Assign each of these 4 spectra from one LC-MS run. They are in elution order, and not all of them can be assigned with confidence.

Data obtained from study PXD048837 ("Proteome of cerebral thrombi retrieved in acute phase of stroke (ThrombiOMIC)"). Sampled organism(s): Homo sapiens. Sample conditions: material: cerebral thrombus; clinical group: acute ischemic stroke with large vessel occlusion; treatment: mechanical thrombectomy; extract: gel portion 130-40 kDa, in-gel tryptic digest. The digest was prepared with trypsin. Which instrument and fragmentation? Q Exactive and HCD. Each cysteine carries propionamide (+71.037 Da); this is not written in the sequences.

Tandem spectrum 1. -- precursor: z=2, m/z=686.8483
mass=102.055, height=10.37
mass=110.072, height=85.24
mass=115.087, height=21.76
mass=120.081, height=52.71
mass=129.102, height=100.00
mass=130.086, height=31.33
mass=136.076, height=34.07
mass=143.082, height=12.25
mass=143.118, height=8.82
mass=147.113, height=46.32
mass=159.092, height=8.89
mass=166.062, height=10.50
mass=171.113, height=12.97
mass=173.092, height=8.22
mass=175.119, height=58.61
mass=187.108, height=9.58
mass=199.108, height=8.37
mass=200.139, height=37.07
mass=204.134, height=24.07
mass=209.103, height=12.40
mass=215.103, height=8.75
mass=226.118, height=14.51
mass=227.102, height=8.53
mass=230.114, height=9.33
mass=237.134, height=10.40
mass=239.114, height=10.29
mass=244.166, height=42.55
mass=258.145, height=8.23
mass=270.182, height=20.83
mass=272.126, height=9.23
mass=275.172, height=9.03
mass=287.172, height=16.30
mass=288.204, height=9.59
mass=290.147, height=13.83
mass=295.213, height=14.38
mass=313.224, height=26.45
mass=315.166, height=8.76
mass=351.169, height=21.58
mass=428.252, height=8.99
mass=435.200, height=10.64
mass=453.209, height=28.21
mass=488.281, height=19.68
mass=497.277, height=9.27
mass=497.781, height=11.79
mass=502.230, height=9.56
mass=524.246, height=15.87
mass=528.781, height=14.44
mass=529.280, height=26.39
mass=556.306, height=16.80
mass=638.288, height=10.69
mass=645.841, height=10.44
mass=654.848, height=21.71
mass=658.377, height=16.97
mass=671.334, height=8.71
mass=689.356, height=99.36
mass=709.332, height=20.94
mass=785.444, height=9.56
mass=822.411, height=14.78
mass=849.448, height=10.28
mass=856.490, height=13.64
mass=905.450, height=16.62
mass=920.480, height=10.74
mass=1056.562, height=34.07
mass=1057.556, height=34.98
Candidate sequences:
#1 S(fo)VTHANALTVM(ox)GK (0.50)
#2 (fo)-SVTHANALTVM(ox)GK (0.30)
#3 SVT(fo)HANALTVM(ox)GK (0.05)
The fragments leave the site open.
Peaks accounted for under the best match:
mass=102.055, height=10.37 <unknown>
mass=110.072, height=85.24 <immonium H>
mass=115.087, height=21.76 <unknown>
mass=120.081, height=52.71 <unknown>
mass=129.102, height=100.00 <y(1)-H2O>
mass=130.086, height=31.33 <y(1)-NH3>
mass=136.076, height=34.07 <unknown>
mass=143.082, height=12.25 <unknown>
mass=143.118, height=8.82 <unknown>
mass=147.113, height=46.32 <y(1)>
mass=159.092, height=8.89 <unknown>
mass=166.062, height=10.50 <unknown>
mass=171.113, height=12.97 <unknown>
mass=173.092, height=8.22 <unknown>
mass=175.119, height=58.61 <unknown>
mass=187.108, height=9.58 <a(2)>
mass=199.108, height=8.37 <unknown>
mass=200.139, height=37.07 <unknown>
mass=204.134, height=24.07 <y(2)>
mass=209.103, height=12.40 <unknown>
mass=215.103, height=8.75 <b(2)>
mass=226.118, height=14.51 <unknown>
mass=227.102, height=8.53 <unknown>
mass=230.114, height=9.33 <unknown>
mass=237.134, height=10.40 <unknown>
mass=239.114, height=10.29 <unknown>
mass=244.166, height=42.55 <unknown>
mass=258.145, height=8.23 <unknown>
mass=270.182, height=20.83 <unknown>
mass=272.126, height=9.23 <unknown>
mass=275.172, height=9.03 <unknown>
mass=287.172, height=16.30 <y(3)-CH4SO>
mass=288.204, height=9.59 <unknown>
mass=290.147, height=13.83 <unknown>
mass=295.213, height=14.38 <unknown>
mass=313.224, height=26.45 <unknown>
mass=315.166, height=8.76 <unknown>
mass=351.169, height=21.58 <y(3)>
mass=428.252, height=8.99 <unknown>
mass=435.200, height=10.64 <b(4)-H2O>
mass=453.209, height=28.21 <b(4)>
mass=488.281, height=19.68 <unknown>
mass=497.277, height=9.27 <y(10)-CH4SO²⁺>
mass=497.781, height=11.79 <unknown>
mass=502.230, height=9.56 <unknown>
mass=524.246, height=15.87 <b(5)>
mass=528.781, height=14.44 <unknown>
mass=529.280, height=26.39 <y(10)²⁺>
mass=556.306, height=16.80 <unknown>
mass=638.288, height=10.69 <b(6)>
mass=645.841, height=10.44 <unknown>
mass=654.848, height=21.71 <prec-CH4SO²⁺>
mass=658.377, height=16.97 <unknown>
mass=671.334, height=8.71 <unknown>
mass=689.356, height=99.36 <unknown>
mass=709.332, height=20.94 <b(7)>
mass=785.444, height=9.56 <unknown>
mass=822.411, height=14.78 <b(8)>
mass=849.448, height=10.28 <y(8)>
mass=856.490, height=13.64 <y(9)-CH4SO>
mass=905.450, height=16.62 <b(9)-H2O>
mass=920.480, height=10.74 <y(9)>
mass=1056.562, height=34.07 <unknown>
mass=1057.556, height=34.98 <unknown>

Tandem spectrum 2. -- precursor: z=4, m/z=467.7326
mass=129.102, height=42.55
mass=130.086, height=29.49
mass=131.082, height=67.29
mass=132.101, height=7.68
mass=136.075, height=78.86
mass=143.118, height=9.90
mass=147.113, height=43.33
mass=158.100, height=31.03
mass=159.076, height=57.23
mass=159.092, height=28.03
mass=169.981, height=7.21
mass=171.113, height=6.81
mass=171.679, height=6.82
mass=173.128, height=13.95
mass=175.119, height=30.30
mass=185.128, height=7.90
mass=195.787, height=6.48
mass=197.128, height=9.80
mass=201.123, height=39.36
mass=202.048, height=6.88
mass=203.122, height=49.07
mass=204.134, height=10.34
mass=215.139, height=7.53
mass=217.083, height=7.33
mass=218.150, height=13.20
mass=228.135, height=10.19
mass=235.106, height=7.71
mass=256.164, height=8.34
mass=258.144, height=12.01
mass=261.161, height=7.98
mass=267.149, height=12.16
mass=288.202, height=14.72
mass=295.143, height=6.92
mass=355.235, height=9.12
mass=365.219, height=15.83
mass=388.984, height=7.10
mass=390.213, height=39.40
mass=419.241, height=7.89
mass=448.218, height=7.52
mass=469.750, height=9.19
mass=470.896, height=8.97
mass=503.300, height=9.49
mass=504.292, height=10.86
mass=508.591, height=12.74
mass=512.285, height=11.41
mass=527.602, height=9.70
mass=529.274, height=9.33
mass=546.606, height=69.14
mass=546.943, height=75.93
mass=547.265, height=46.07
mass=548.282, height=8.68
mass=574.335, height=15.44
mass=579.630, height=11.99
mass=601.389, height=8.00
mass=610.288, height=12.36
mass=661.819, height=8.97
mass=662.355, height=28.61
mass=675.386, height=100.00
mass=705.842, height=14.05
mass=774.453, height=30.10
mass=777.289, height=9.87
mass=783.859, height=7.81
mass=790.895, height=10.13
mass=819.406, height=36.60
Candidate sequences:
#1 MVGGIAQIIAAQEEMLR plus a calcium ion in place of two protons (+37.947 Da), site not determined (0.40)
Peaks accounted for:
mass=129.102, height=42.55 <unknown>
mass=130.086, height=29.49 <unknown>
mass=131.082, height=67.29 <unknown>
mass=132.101, height=7.68 <unknown>
mass=136.075, height=78.86 <unknown>
mass=143.118, height=9.90 <unknown>
mass=147.113, height=43.33 <unknown>
mass=158.100, height=31.03 <unknown>
mass=159.076, height=57.23 <unknown>
mass=159.092, height=28.03 <unknown>
mass=169.981, height=7.21 <unknown>
mass=171.113, height=6.81 <unknown>
mass=171.679, height=6.82 <unknown>
mass=173.128, height=13.95 <unknown>
mass=175.119, height=30.30 <y(1)>
mass=185.128, height=7.90 <unknown>
mass=195.787, height=6.48 <unknown>
mass=197.128, height=9.80 <unknown>
mass=201.123, height=39.36 <unknown>
mass=202.048, height=6.88 <unknown>
mass=203.122, height=49.07 <a(2)>
mass=204.134, height=10.34 <unknown>
mass=215.139, height=7.53 <unknown>
mass=217.083, height=7.33 <unknown>
mass=218.150, height=13.20 <unknown>
mass=228.135, height=10.19 <unknown>
mass=235.106, height=7.71 <unknown>
mass=256.164, height=8.34 <unknown>
mass=258.144, height=12.01 <unknown>
mass=261.161, height=7.98 <unknown>
mass=267.149, height=12.16 <unknown>
mass=288.202, height=14.72 <y(2)>
mass=295.143, height=6.92 <unknown>
mass=355.235, height=9.12 <unknown>
mass=365.219, height=15.83 <unknown>
mass=388.984, height=7.10 <unknown>
mass=390.213, height=39.40 <unknown>
mass=419.241, height=7.89 <y(3)>
mass=448.218, height=7.52 <unknown>
mass=469.750, height=9.19 <unknown>
mass=470.896, height=8.97 <unknown>
mass=503.300, height=9.49 <unknown>
mass=504.292, height=10.86 <unknown>
mass=508.591, height=12.74 <unknown>
mass=512.285, height=11.41 <unknown>
mass=527.602, height=9.70 <unknown>
mass=529.274, height=9.33 <b(6)>
mass=546.606, height=69.14 <unknown>
mass=546.943, height=75.93 <unknown>
mass=547.265, height=46.07 <unknown>
mass=548.282, height=8.68 <y(4)>
mass=574.335, height=15.44 <unknown>
mass=579.630, height=11.99 <unknown>
mass=601.389, height=8.00 <unknown>
mass=610.288, height=12.36 <unknown>
mass=661.819, height=8.97 <y(11)-NH3²⁺>
mass=662.355, height=28.61 <unknown>
mass=675.386, height=100.00 <unknown>
mass=705.842, height=14.05 <y(12)²⁺>
mass=774.453, height=30.10 <unknown>
mass=777.289, height=9.87 <unknown>
mass=783.859, height=7.81 <unknown>
mass=790.895, height=10.13 <y(14)²⁺>
mass=819.406, height=36.60 <y(15)²⁺>

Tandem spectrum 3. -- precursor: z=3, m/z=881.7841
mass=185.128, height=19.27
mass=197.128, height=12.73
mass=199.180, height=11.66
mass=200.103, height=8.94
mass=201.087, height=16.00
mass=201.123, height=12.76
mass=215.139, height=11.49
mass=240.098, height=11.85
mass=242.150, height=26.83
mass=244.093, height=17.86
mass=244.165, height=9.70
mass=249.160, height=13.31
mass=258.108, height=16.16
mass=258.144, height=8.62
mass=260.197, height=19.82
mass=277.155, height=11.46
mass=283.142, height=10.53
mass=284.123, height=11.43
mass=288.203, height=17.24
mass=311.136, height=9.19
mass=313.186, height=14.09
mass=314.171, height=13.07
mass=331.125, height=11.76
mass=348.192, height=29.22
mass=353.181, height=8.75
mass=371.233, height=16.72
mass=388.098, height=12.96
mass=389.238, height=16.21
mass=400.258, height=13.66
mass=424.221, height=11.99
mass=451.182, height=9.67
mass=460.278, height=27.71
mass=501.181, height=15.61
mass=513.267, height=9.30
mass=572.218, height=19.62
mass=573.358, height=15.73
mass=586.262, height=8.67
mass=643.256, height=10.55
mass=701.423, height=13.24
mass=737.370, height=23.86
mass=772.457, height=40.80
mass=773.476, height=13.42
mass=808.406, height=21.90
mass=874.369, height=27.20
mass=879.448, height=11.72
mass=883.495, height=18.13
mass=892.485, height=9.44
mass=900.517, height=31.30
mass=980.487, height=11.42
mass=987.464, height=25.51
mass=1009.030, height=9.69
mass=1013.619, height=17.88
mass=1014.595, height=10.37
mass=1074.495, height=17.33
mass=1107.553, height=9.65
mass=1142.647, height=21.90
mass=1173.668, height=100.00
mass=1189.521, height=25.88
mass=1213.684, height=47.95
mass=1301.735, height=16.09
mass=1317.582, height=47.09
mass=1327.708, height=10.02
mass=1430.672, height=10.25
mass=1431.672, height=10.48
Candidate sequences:
#1 KLEGDS(fo)TDLSDQIAELQAQIAELK (0.55)
#2 KLEGDST(fo)DLSDQIAELQAQIAELK (0.20)
#3 (fo)-KLEGDSTDLSDQIAELQAQIAELK (0.10)
The fragments leave the site open.
Peaks accounted for under the best match:
mass=185.128, height=19.27 <unknown>
mass=197.128, height=12.73 <unknown>
mass=199.180, height=11.66 <unknown>
mass=200.103, height=8.94 <unknown>
mass=201.087, height=16.00 <unknown>
mass=201.123, height=12.76 <unknown>
mass=215.139, height=11.49 <unknown>
mass=240.098, height=11.85 <unknown>
mass=242.150, height=26.83 <unknown>
mass=244.093, height=17.86 <unknown>
mass=244.165, height=9.70 <unknown>
mass=249.160, height=13.31 <unknown>
mass=258.108, height=16.16 <unknown>
mass=258.144, height=8.62 <unknown>
mass=260.197, height=19.82 <y(2)>
mass=277.155, height=11.46 <unknown>
mass=283.142, height=10.53 <unknown>
mass=284.123, height=11.43 <unknown>
mass=288.203, height=17.24 <unknown>
mass=311.136, height=9.19 <unknown>
mass=313.186, height=14.09 <internal QIA>
mass=314.171, height=13.07 <internal IAE>
mass=331.125, height=11.76 <internal SDQ>
mass=348.192, height=29.22 <unknown>
mass=353.181, height=8.75 <unknown>
mass=371.233, height=16.72 <b(3)>
mass=388.098, height=12.96 <unknown>
mass=389.238, height=16.21 <y(3)>
mass=400.258, height=13.66 <unknown>
mass=424.221, height=11.99 <unknown>
mass=451.182, height=9.67 <unknown>
mass=460.278, height=27.71 <y(4)>
mass=501.181, height=15.61 <unknown>
mass=513.267, height=9.30 <unknown>
mass=572.218, height=19.62 <unknown>
mass=573.358, height=15.73 <y(5)>
mass=586.262, height=8.67 <b(11)-H2O²⁺>
mass=643.256, height=10.55 <unknown>
mass=701.423, height=13.24 <y(6)>
mass=737.370, height=23.86 <unknown>
mass=772.457, height=40.80 <y(7)>
mass=773.476, height=13.42 <unknown>
mass=808.406, height=21.90 <unknown>
mass=874.369, height=27.20 <b(8)>
mass=879.448, height=11.72 <unknown>
mass=883.495, height=18.13 <y(8)-NH3>
mass=892.485, height=9.44 <unknown>
mass=900.517, height=31.30 <y(8)>
mass=980.487, height=11.42 <unknown>
mass=987.464, height=25.51 <b(9)>
mass=1009.030, height=9.69 <unknown>
mass=1013.619, height=17.88 <unknown>
mass=1014.595, height=10.37 <unknown>
mass=1074.495, height=17.33 <b(10)>
mass=1107.553, height=9.65 <unknown>
mass=1142.647, height=21.90 <y(10)>
mass=1173.668, height=100.00 <unknown>
mass=1189.521, height=25.88 <b(11)>
mass=1213.684, height=47.95 <y(11)>
mass=1301.735, height=16.09 <unknown>
mass=1317.582, height=47.09 <b(12)>
mass=1327.708, height=10.02 <unknown>
mass=1430.672, height=10.25 <b(13)>
mass=1431.672, height=10.48 <b(13) 13C>

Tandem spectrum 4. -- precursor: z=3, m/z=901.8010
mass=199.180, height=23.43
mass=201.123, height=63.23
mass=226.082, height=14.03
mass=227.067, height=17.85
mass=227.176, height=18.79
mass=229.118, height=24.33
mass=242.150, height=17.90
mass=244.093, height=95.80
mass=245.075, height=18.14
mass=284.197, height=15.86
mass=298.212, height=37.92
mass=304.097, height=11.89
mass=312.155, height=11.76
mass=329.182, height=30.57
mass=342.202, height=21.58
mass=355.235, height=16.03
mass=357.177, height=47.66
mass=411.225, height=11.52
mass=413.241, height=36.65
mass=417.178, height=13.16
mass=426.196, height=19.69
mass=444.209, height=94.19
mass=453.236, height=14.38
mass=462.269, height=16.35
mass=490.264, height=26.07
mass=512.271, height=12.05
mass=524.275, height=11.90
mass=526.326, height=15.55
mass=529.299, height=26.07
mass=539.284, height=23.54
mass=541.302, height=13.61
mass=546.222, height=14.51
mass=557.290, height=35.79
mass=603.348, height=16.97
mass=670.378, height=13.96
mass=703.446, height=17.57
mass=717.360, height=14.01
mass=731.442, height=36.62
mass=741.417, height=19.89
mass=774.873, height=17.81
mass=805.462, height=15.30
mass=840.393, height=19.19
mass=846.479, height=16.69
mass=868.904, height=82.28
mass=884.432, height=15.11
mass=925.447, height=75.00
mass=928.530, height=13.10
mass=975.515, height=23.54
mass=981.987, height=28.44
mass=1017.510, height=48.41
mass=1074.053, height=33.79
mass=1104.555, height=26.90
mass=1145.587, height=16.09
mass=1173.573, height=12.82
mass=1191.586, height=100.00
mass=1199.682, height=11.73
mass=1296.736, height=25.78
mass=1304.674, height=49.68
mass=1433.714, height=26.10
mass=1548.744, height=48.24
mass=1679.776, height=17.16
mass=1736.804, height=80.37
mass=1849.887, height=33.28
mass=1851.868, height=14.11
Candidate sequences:
#1 SLQDIIAILGMDELSEEDKLTVS(fo)R (0.60)
#2 SLQDIIAILGMDELSEEDKLT(fo)VSR (0.25)
The fragments leave the site open.
Peaks accounted for under the best match:
mass=199.180, height=23.43 <internal II-CO>
mass=201.123, height=63.23 <b(2)>
mass=226.082, height=14.03 <unknown>
mass=227.067, height=17.85 <internal DE-H2O>
mass=227.176, height=18.79 <internal II>
mass=229.118, height=24.33 <internal DI>
mass=242.150, height=17.90 <internal LQ>
mass=244.093, height=95.80 <internal QD>
mass=245.075, height=18.14 <internal DE>
mass=284.197, height=15.86 <internal ILG>
mass=298.212, height=37.92 <internal IIA>
mass=304.097, height=11.89 <internal GMD>
mass=312.155, height=11.76 <b(3)-NH3>
mass=329.182, height=30.57 <b(3)>
mass=342.202, height=21.58 <internal DII>
mass=355.235, height=16.03 <internal AILG>
mass=357.177, height=47.66 <internal LQD>
mass=411.225, height=11.52 <unknown>
mass=413.241, height=36.65 <internal DIIA>
mass=417.178, height=13.16 <internal LGMD>
mass=426.196, height=19.69 <b(4)-H2O>
mass=444.209, height=94.19 <b(4)>
mass=453.236, height=14.38 <unknown>
mass=462.269, height=16.35 <unknown>
mass=490.264, height=26.07 <y(4)>
mass=512.271, height=12.05 <unknown>
mass=524.275, height=11.90 <unknown>
mass=526.326, height=15.55 <unknown>
mass=529.299, height=26.07 <a(5)>
mass=539.284, height=23.54 <b(5)-H2O>
mass=541.302, height=13.61 <unknown>
mass=546.222, height=14.51 <unknown>
mass=557.290, height=35.79 <b(5)>
mass=603.348, height=16.97 <y(5)>
mass=670.378, height=13.96 <b(6)>
mass=703.446, height=17.57 <unknown>
mass=717.360, height=14.01 <y(12)²⁺>
mass=731.442, height=36.62 <y(6)>
mass=741.417, height=19.89 <b(7)>
mass=774.873, height=17.81 <y(13)²⁺>
mass=805.462, height=15.30 <unknown>
mass=840.393, height=19.19 <y(14)²⁺>
mass=846.479, height=16.69 <unknown>
mass=868.904, height=82.28 <y(15)²⁺>
mass=884.432, height=15.11 <unknown>
mass=925.447, height=75.00 <y(16)²⁺>
mass=928.530, height=13.10 <unknown>
mass=975.515, height=23.54 <y(8)>
mass=981.987, height=28.44 <y(17)²⁺>
mass=1017.510, height=48.41 <y(18)²⁺>
mass=1074.053, height=33.79 <y(19)²⁺>
mass=1104.555, height=26.90 <y(9)>
mass=1145.587, height=16.09 <unknown>
mass=1173.573, height=12.82 <y(10)-H2O>
mass=1191.586, height=100.00 <y(10)>
mass=1199.682, height=11.73 <unknown>
mass=1296.736, height=25.78 <unknown>
mass=1304.674, height=49.68 <y(11)>
mass=1433.714, height=26.10 <y(12)>
mass=1548.744, height=48.24 <y(13)>
mass=1679.776, height=17.16 <y(14)>
mass=1736.804, height=80.37 <y(15)>
mass=1849.887, height=33.28 <y(16)>
mass=1851.868, height=14.11 <unknown>